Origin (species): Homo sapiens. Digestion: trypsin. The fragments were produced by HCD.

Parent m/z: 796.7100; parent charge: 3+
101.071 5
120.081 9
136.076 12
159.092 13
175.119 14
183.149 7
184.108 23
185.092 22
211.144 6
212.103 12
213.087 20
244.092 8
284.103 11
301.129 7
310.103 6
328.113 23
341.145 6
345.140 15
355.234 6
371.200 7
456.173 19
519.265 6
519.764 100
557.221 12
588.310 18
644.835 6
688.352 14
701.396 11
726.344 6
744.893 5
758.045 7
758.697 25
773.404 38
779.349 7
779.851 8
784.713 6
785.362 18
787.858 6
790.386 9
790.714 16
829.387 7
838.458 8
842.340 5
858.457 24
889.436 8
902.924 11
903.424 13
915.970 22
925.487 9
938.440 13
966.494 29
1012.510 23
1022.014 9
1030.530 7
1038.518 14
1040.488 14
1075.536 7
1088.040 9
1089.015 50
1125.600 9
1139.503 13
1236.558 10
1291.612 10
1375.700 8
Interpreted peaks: y1 +R at 175.119, y5 at 588.310, y6 +I at 701.396, y7 +H at 838.458, y8 +S at 925.487, y9 +S at 1012.510, y10 +L at 1125.600, y11 2+ +Y at 644.835, y12 +S at 1375.700, y12 2+ at 688.352, y13 2+ +L at 744.893, y14 2+ +G at 773.404, y16 2+ +GL at 858.457, y17 2+ +D at 915.970, y18 2+ +T at 966.494, y19 2+ +Q at 1030.530, y20 2+ +D at 1088.040, y21 3+ +P at 758.045, b2 +DP at 213.087, b3 +D at 328.113, b4 +Q at 456.173, b5 +T at 557.221, y19-NH3 2+ at 1022.014, b3-H2O at 310.103, a2 at 185.092, parent-H2O 3+ at 790.386, parent-NH3 3+ at 790.714, internal DQ at 244.092, internal PDQ at 341.145, internal DQT at 345.140, immonium Q at 101.071, immonium Y at 136.076
Ranking: {"DPDQTDGLGLSYLSSHIANVER via the M+1 peak": "90%"}
Elemental formula: C101H159N29O38
Theoretical neutral mass: 2386.1401 Da
Share of listed intensity explained: 49%
Bonds covered: 17 of 21
Protein's organism: Homo sapiens
Precursor neutral mass: 2387.108 Da (M+1 peak)
Order not shown by the fragments: G7-L8, A18-E21